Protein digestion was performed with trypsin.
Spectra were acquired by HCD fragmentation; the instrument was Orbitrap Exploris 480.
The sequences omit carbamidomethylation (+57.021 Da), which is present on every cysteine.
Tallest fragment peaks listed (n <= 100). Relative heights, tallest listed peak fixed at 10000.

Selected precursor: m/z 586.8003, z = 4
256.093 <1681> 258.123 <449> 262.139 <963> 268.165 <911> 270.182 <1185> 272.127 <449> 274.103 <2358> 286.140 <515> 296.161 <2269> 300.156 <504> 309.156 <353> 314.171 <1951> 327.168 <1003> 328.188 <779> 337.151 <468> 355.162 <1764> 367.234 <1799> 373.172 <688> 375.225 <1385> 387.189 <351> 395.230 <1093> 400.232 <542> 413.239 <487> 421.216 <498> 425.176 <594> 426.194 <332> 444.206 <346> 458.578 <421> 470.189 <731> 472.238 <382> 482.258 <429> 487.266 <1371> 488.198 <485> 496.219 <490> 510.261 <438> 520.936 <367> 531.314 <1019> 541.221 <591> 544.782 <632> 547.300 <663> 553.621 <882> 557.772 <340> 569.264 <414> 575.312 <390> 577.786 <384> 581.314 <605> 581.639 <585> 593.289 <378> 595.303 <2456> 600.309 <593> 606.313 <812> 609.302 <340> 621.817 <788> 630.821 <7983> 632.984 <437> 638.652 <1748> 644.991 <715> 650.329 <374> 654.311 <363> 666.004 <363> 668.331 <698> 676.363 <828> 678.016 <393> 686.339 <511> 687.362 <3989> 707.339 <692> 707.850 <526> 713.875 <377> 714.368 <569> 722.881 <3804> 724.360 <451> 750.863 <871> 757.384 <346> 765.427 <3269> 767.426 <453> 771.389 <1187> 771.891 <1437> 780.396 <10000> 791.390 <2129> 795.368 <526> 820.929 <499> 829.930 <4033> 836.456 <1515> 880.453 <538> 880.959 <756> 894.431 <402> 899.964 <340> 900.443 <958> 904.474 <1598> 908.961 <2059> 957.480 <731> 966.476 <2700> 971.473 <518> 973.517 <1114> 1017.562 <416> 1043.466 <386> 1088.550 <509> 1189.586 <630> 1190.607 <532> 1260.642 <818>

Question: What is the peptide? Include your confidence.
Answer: EALVDGTVDAIATDHAPHGVLDK, secure, 99%

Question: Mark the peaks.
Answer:
256.093: internal DGT-H2O
262.139: y2
272.127: internal VDG
274.103: internal DGT
286.140: internal VDA
296.161: b3-H2O
300.156: internal DAI
314.171: b3
328.188: internal LVD
373.172: internal VDGT
375.225: y3
387.189: internal TVDA
395.230: b4-H2O
413.239: b4
425.176: internal ATDH
458.578: y13³⁺
482.258: y14³⁺
487.266: y9²⁺
510.261: b5-H2O
531.314: y5
544.782: y10²⁺
553.621: y16³⁺
595.303: y11²⁺
606.313: y18³⁺
621.817: y12-H2O²⁺
630.821: y12²⁺
668.331: b7-H2O
686.339: b7
687.362: y13²⁺
713.875: y14-H2O²⁺
714.368: y14-NH3²⁺
722.881: y14²⁺
765.427: y7
771.389: y15-H2O²⁺
771.891: y15-NH3²⁺
780.396: y15²⁺
820.929: y16-H2O²⁺
829.930: y16²⁺
836.456: y8
880.453: y17²⁺
880.959: y17²⁺ M+1
899.964: y18-H2O²⁺
908.961: y18²⁺
957.480: y19-H2O²⁺
966.476: y19²⁺
971.473: b10
973.517: y9
1088.550: y10
1189.586: y11
1260.642: y12
Likely co-fragmented peptide: GVLLDTAELSR (2+), giving b3 270.182, y5 575.312, y6 676.363, y7 791.390, y8 904.474, y9 1017.562